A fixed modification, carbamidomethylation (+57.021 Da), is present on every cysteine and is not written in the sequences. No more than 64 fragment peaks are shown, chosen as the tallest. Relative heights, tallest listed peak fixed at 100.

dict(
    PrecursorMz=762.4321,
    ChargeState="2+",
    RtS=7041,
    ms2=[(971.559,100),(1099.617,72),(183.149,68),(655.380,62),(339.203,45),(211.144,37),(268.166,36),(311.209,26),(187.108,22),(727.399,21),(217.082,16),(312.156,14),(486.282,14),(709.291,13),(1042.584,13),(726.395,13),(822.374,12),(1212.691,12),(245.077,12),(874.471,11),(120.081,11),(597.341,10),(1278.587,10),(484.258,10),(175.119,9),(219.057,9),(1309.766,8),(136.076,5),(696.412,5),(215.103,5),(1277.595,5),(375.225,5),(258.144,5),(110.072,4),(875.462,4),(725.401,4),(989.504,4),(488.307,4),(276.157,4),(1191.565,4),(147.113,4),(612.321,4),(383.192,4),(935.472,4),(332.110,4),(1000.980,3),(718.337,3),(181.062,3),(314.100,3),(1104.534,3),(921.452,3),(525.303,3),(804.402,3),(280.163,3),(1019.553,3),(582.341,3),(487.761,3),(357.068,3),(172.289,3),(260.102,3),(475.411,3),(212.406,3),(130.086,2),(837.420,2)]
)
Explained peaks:
* 130.086 = y1-NH3
* 147.113 = y1
* 183.149 = internal-PL-CO
* 187.108 = a2
* 211.144 = internal-PL
* 215.103 = b2
* 258.144 = y2-H2O
* 268.166 = internal-PLG
* 276.157 = y2
* 312.156 = b3
* 339.203 = internal-PLGA
* 375.225 = y3
* 484.258 = internal-PLCI
* 486.282 = y8(2+)
* 488.307 = y4
* 597.341 = internal-PLCII
* 655.380 = y12(2+)
* 696.412 = y13-NH3(2+)
* 971.559 = y8
* 1042.584 = y9
* 1099.617 = y10
* 1212.691 = y11
* 1309.766 = y12
Top hit: DVPLGAPLCIIVEK
Reliability: confident
Molecular formula: C69H118N16O20S
Calculated monoisotopic mass: 1522.8429 Da
Matched intensity: 68%
Bond coverage: 9 of 13
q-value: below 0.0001
Protein match: Dihydrolipoyllysine-residue acetyltransferase component of pyruvate dehydrogenase complex, mitochondrial (Dlat, Q8BMF4)
Species: Mus musculus
Measured neutral mass: 1522.850 Da

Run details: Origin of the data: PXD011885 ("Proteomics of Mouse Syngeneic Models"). Sample from Mus musculus. The sample: strain: EMT6; tumor type: breast cancer; extract: membrane-enriched fraction. Proteolytic enzyme: trypsin. Instrument: Q Exactive (fragmentation by HCD).